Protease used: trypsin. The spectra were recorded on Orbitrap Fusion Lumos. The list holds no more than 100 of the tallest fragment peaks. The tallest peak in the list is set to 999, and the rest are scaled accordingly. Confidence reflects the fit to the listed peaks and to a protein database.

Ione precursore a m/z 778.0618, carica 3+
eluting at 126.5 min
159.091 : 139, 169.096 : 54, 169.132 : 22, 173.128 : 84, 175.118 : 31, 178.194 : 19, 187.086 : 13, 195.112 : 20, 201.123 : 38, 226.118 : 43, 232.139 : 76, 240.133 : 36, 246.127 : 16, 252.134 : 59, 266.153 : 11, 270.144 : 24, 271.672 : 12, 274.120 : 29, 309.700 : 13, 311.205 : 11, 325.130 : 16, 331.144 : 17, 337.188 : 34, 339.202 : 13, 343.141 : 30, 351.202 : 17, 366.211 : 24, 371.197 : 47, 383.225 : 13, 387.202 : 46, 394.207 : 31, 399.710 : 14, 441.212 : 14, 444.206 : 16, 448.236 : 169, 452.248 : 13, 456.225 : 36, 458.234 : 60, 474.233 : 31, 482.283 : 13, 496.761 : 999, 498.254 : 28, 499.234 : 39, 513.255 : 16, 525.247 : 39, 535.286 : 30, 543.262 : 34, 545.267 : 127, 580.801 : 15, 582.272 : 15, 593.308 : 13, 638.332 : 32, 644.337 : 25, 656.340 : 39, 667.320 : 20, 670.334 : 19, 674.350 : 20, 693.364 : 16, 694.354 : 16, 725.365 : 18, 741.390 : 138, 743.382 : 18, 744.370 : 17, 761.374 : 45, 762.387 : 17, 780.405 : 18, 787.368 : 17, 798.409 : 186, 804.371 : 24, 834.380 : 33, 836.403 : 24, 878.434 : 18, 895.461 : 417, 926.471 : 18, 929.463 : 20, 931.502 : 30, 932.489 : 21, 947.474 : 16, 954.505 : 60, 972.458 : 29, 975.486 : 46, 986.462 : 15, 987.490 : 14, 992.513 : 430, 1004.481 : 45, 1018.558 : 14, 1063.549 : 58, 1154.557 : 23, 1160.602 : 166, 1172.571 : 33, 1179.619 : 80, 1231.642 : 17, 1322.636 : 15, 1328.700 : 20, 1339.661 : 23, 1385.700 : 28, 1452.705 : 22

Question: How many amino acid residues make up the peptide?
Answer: 23 amino acid residues.

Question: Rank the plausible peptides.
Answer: SLWSSLC[+57.0215]LGPAPAPPGPVSPEGR (confidence 0.99)

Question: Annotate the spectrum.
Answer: 175.118: y1 +R, 232.139: y2 +G, 458.234: y4 +PE, 545.267: y5 +S, 644.337: y6 +V, 741.390: y7 +P, 371.197: y7²⁺, 798.409: y8 +G, 399.710: y8²⁺, 895.461: y9 +P, 448.236: y9²⁺, 992.513: y10 +P, 496.761: y10²⁺, 1063.549: y11 +A, 1160.602: y12 +P, 580.801: y12²⁺, 1231.642: y13 +A, 1328.700: y14 +P, 1385.700: y15 +G, 693.364: y15²⁺, 201.123: b2 +SL, 387.202: b3 +W, 474.233: b4 +S, 674.350: b6 +SL, 834.380: b7 +C[+57.0215], 947.474: b8 +L, 1004.481: b9 +G, 1172.571: b11 +PA, 441.212: y4-NH3, 780.405: y8-H2O, 878.434: y9-NH3, 975.486: y10-NH3, 456.225: b4-H2O, 543.262: b5-H2O, 656.340: b6-H2O, 929.463: b8-H2O, 986.462: b9-H2O, 1154.557: b11-H2O, 173.128: a2, 169.096: int. PA, 195.112: int. PP, 226.118: int. GPA, 240.133: int. APA, 252.134: int. PPG, 274.120: int. WS, 331.144: int. C[+57.0215]LG, 337.188: int. PAPA, 339.202: int. LGPA, 351.202: int. PGPV, 535.286: int. PPGPVS, 159.091: imm(W)